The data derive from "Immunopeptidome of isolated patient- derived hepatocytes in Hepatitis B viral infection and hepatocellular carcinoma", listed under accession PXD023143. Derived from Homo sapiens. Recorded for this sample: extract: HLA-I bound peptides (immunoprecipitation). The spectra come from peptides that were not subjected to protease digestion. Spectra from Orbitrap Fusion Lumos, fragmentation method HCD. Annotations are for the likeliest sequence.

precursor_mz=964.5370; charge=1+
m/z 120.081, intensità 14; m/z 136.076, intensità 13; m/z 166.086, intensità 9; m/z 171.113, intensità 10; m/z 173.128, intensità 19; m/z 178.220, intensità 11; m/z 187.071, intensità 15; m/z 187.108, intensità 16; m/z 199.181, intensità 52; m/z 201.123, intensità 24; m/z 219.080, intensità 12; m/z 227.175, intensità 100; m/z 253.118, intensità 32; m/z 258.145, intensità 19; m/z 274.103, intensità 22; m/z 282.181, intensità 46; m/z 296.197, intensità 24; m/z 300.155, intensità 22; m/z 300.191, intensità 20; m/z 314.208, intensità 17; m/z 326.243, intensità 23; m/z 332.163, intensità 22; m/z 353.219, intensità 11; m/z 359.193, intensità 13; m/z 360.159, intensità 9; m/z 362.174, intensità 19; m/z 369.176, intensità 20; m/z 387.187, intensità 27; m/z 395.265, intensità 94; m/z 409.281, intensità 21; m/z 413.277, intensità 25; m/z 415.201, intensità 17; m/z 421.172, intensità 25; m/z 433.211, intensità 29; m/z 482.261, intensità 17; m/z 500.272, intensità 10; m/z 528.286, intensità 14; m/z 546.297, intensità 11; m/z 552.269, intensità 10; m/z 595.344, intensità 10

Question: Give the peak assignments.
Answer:
y1: 166.086
y2: 253.118
y5: 552.269
b2: 227.175
b3: 326.243
b4: 413.277
y4-H2O: 421.172
b4-H2O: 395.265
a2: 199.181
internal IG: 171.113
internal SI-CO: 173.128
internal GE: 187.071
internal VS: 187.108
internal SI: 201.123
internal SIG: 258.145
internal GES: 274.103
internal LVS-H2O: 282.181
internal IGE: 300.155
internal LVS: 300.191
internal SIGE: 387.187
imm(F): 120.081

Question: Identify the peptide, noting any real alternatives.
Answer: ILVSIGESF
Confidence: high, 99%
Alternatives: none in contention

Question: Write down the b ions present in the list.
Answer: b2, b3 and b4.